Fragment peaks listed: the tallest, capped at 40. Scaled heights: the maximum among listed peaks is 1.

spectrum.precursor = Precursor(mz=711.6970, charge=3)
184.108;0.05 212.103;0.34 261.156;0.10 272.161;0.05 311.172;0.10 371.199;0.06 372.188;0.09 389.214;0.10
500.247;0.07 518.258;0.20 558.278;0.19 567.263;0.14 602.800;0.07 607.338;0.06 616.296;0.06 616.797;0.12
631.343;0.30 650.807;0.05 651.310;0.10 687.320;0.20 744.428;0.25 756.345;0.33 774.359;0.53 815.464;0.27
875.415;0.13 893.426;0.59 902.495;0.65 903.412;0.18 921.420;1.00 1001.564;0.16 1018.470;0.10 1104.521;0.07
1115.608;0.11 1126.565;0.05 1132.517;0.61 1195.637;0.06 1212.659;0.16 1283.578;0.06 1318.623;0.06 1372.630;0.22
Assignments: {"y2": 261.156, "y3": 389.214, "y4": 518.258, "y5": 631.343, "y6": 744.428, "y7": 815.464, "y8": 902.495, "y9": 1001.564, "y10": 1115.608, "y11": 1212.659, "b4": 558.278, "b5": 687.320, "b6": 774.359, "b7": 921.420, "b8": 1018.470, "b9": 1132.517, "b10²⁺": 616.296, "b11": 1318.623, "y3-NH3": 372.188, "y4-H2O": 500.247, "y11-NH3": 1195.637, "b6-H2O": 756.345, "b7-H2O": 903.412, "b11-H2O²⁺": 650.807, "b12-NH3": 1372.630, "a7": 893.426, "a9": 1104.521, "PN-CO internal": 184.108, "PN internal": 212.103, "SAL internal": 272.161, "PNV internal": 311.172}
Call: TRYHESFPNVSALLEQNK
Match probability: 99%
Close rivals: none found
PTMs: none; Calculated monoisotopic mass: 2132.0651 Da; Matched intensity: 90%; Bonds covered: 13 of 17; Protein match: Uncharacterized protein (SMACR_03336, A0A8S8ZG01); Location: 1617-1634; Protein's organism: Sordaria macrospora; Precursor neutral mass: 2132.069 Da

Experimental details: Sample origin: Sordaria macrospora. Experimental condition: strain: R19027 (wild type); genotype: wild type; genome: PRJNA391581; material: mycelium; time: 7 days; medium: BMM liquid medium; method: trypsin digestion, pH 8. The proteins were cleaved with trypsin.